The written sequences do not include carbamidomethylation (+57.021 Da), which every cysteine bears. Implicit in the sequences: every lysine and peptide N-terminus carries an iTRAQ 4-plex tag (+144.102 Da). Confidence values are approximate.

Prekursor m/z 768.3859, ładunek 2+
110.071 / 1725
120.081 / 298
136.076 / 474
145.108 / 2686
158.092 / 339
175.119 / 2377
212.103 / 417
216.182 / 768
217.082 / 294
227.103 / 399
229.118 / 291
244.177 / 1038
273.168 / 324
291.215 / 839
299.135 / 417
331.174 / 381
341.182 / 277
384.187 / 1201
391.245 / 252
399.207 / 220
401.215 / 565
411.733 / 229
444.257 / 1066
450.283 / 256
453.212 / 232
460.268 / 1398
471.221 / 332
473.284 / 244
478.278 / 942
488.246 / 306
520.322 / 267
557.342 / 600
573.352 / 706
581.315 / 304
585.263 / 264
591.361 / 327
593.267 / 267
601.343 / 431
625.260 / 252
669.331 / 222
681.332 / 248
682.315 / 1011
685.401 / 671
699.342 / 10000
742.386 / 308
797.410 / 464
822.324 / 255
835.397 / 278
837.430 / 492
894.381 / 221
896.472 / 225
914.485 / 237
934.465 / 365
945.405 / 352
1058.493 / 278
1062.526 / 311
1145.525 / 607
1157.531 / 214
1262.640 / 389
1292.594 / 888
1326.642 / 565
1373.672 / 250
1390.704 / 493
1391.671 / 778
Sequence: VFSLMDPNSPER
Confidence: 99%
Monoisotopic mass: 1534.7572 Da | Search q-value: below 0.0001 | Organism: Mus musculus | Observed mass: 1534.757 Da | Residues the ladder does not order: M5-D6, P7-N8, P10-E11
Annotated peaks:
110.071 / 1725 none
120.081 / 298 immonium F
136.076 / 474 none
145.108 / 2686 whole tag
158.092 / 339 y1-NH3+
175.119 / 2377 y1+
212.103 / 417 internal PN
216.182 / 768 a1+
217.082 / 294 none
227.103 / 399 internal PE
229.118 / 291 none
244.177 / 1038 b1+
273.168 / 324 none
291.215 / 839 none
299.135 / 417 internal PNS
331.174 / 381 none
341.182 / 277 none
384.187 / 1201 y3-NH3+
391.245 / 252 b2+
399.207 / 220 none
401.215 / 565 y3+
411.733 / 229 none
444.257 / 1066 none
450.283 / 256 a3+
453.212 / 232 none
460.268 / 1398 b3-H2O+
471.221 / 332 y4-NH3+
473.284 / 244 none
478.278 / 942 b3+
488.246 / 306 y4+
520.322 / 267 none
557.342 / 600 none
573.352 / 706 b4-H2O+
581.315 / 304 none
585.263 / 264 y5-NH3+
591.361 / 327 b4+
593.267 / 267 none
601.343 / 431 none
625.260 / 252 none
669.331 / 222 none
681.332 / 248 y6-H2O+
682.315 / 1011 y6-NH3+
685.401 / 671 none
699.342 / 10000 y6+
742.386 / 308 none
797.410 / 464 none
822.324 / 255 none
835.397 / 278 none
837.430 / 492 b6+
894.381 / 221 none
896.472 / 225 none
914.485 / 237 none
934.465 / 365 none
945.405 / 352 y8+
1058.493 / 278 y9+
1062.526 / 311 none
1145.525 / 607 y10+
1157.531 / 214 none
1262.640 / 389 none
1292.594 / 888 y11+
1326.642 / 565 none
1373.672 / 250 none
1390.704 / 493 none
1391.671 / 778 none

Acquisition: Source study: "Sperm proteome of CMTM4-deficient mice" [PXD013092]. The origin of the sample is Mus musculus. Sample details: material: sperm; itraq mix: Cmtm4 knockout and wild type. The protease used was trypsin. Mass spectrometer used: Q Exactive.